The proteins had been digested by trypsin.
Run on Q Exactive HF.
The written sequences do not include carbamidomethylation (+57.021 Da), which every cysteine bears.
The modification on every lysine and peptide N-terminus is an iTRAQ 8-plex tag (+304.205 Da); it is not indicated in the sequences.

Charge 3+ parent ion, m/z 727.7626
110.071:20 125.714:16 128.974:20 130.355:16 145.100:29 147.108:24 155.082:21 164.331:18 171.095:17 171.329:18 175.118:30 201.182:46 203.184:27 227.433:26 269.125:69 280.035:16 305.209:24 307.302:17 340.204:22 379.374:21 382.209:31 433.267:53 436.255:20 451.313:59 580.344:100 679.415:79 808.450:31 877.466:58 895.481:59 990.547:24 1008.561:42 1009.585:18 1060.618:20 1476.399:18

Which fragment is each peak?
451.313 y1 +K, 1060.618 y7, 433.267 b1 +Q, 580.344 b2 +F, 679.415 b3 +V, 808.450 b4 +E, 895.481 b5 +S, 1008.561 b6 +L, 877.466 b5-H2O, 990.547 b6-H2O, 155.082 internal PG, 269.125 internal PGN, 382.209 internal LPGN, 305.209 whole tag

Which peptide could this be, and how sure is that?
1. QFVESLLPGNLVEK, 99%

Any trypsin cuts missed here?
No site was missed.

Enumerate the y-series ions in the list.
y1 and y7.

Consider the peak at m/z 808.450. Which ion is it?
The peak at m/z 808.450 comes from b4, that is, the first 4 residues (QFVE), charge 1+.